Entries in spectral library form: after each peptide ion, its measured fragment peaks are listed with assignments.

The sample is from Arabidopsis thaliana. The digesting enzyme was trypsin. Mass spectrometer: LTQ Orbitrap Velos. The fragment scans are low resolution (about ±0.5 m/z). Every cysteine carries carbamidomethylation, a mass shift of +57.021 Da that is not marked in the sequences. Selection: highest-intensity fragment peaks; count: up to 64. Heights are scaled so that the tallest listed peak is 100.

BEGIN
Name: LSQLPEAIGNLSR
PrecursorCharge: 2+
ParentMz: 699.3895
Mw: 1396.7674
1. MZ 262.31 INT 1 y2
2. MZ 311.34 INT 3 b3-H2O
3. MZ 329.40 INT 8 b3
4. MZ 339.37 INT 1
5. MZ 357.29 INT 2
6. MZ 414.44 INT 5 a4
7. MZ 424.48 INT 2
8. MZ 442.43 INT 13 b4
9. MZ 472.40 INT 2
10. MZ 479.00 INT 2 y9++
11. MZ 489.46 INT 2 y4
12. MZ 535.68 INT 2
13. MZ 539.44 INT 1 b5
14. MZ 546.41 INT 18 y5
15. MZ 572.46 INT 2
16. MZ 585.32 INT 8
17. MZ 586.39 INT 5
18. MZ 590.63 INT 3 y11-H2O++
19. MZ 599.62 INT 6 y11++
20. MZ 643.21 INT 2 y12++
21. MZ 644.72 INT 2
22. MZ 650.46 INT 2 b6-H2O
23. MZ 659.54 INT 10 y6
24. MZ 668.62 INT 1
25. MZ 681.76 INT 5
26. MZ 690.81 INT 10 p-H2O++
27. MZ 711.89 INT 1
28. MZ 721.59 INT 2
29. MZ 730.58 INT 6 y7
30. MZ 739.52 INT 4 b7
31. MZ 825.60 INT 1
32. MZ 834.61 INT 2 b8-H2O
33. MZ 843.68 INT 3
34. MZ 852.64 INT 10 b8
35. MZ 859.64 INT 2 y8
36. MZ 864.82 INT 2
37. MZ 909.67 INT 3 b9
38. MZ 916.32 INT 3
39. MZ 925.81 INT 2
40. MZ 956.65 INT 100 y9
41. MZ 966.28 INT 2
42. MZ 974.78 INT 3
43. MZ 975.68 INT 1
44. MZ 1023.60 INT 2
45. MZ 1026.56 INT 3
46. MZ 1069.70 INT 9 y10
47. MZ 1125.68 INT 1
48. MZ 1136.68 INT 2 b11
49. MZ 1223.83 INT 2 b12
END
Reliability: 99%